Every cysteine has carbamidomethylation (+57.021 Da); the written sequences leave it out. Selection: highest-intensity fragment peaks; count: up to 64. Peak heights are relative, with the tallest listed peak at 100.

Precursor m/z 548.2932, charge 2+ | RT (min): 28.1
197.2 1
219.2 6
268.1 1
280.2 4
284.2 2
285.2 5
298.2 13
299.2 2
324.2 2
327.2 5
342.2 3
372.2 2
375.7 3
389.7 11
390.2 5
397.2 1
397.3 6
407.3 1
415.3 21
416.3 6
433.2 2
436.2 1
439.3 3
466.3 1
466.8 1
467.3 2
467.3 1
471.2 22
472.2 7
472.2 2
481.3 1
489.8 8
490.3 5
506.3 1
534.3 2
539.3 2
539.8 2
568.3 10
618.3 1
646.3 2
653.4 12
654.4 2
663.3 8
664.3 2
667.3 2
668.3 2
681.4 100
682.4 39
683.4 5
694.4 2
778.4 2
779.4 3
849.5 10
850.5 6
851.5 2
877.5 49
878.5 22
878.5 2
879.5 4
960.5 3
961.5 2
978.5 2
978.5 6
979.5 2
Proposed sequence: FHGEPIPVTV
Assignment confidence: near certain, 99%
Formula: C52H78N12O14; Precursor mass error: -3.8 ppm; Explained intensity: 78%; Protein: S-arrestin (SAG, P10523); Species: Homo sapiens; Observed mass: 1094.572 Da; Peptide ends: one end was not made by the enzyme; Order not fixed by the main ion series: F1-H2
Identified fragments: b6 681.4; b8 877.5; b6 M+1 682.4; b8 M+1 878.5; b4 471.2; y4 415.3; a6 653.4; b7²⁺ 389.7; b5 568.3; a8 849.5; b9²⁺ 489.8; b6-H2O 663.3; b4 M+1 472.2; b9 978.5; y2 219.2; y4-H2O 397.3; y4 M+1 416.3; b2 285.2; b9-H2O 960.5; b3 342.2; b7 778.4; precursor-H2O²⁺ 539.3; b9-H2O M+1 961.5; b6-H2O M+1 664.3; b9 M+1 979.5

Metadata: The sample derives from Homo sapiens. Proteogenomic atlas of the healthy human neural retina, combining long-read RNA sequencing, whole-genome sequencing and shotgun proteomics to find novel transcript and protein isoforms. Neural retina from three donors without visual impairment was digested with several proteases to maximise coverage and searched against a custom database of predicted novel open reading frames. Retina homogenised, reduced/alkylated, in-solution digestion with trypsin, chymotrypsin or LysC+AspN; Evosep One C18 (30 samples/day), timsTOF Pro 2, positive mode dda-PASEF. Sample conditions: material: neural retina; clinical group: healthy (no visual impairment). Protease for the digest: chymotrypsin. Instrument | timsTOF Pro 2. The fragment scans are low resolution (about ±0.5 m/z).